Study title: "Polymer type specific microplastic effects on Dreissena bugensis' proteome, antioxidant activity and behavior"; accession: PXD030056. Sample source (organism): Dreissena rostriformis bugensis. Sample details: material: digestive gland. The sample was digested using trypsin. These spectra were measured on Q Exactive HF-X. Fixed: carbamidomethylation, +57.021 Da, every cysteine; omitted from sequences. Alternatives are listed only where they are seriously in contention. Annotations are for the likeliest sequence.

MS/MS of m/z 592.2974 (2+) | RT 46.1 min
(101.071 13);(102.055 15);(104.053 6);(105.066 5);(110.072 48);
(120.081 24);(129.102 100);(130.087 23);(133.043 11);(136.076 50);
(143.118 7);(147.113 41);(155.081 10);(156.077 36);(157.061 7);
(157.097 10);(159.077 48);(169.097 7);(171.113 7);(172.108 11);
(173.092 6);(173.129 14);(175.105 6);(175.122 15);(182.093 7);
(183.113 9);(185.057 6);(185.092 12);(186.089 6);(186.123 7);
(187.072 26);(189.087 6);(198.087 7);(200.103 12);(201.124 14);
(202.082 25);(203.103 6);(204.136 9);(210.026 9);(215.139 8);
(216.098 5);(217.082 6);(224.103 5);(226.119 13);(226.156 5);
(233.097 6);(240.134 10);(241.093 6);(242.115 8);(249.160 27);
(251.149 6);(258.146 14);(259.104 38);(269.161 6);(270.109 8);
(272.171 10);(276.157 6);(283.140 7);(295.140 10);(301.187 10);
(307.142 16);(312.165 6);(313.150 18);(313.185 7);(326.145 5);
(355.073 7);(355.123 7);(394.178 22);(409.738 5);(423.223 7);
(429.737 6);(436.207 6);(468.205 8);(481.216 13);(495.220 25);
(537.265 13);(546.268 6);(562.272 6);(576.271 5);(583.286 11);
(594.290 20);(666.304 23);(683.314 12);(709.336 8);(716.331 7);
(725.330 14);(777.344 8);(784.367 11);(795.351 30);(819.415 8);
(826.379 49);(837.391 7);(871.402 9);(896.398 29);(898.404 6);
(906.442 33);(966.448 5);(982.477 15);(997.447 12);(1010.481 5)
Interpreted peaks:
ion	m/z
y1	156.077
y2	269.161
y4	546.268
y6	784.367
y7	871.402
y7 2+	436.207
b2	200.103
b3	313.185
y2-H2O	251.149
y5-NH3	666.304
b2-H2O	182.093
b8-NH3	898.404
a1	101.071
a2	172.108
p-H2O 2+	583.286
immonium H	110.072
immonium Y	136.076
Candidate: QAISTHYNLH
Conf.: 0.80
Precursor neutral mass: 1182.580 Da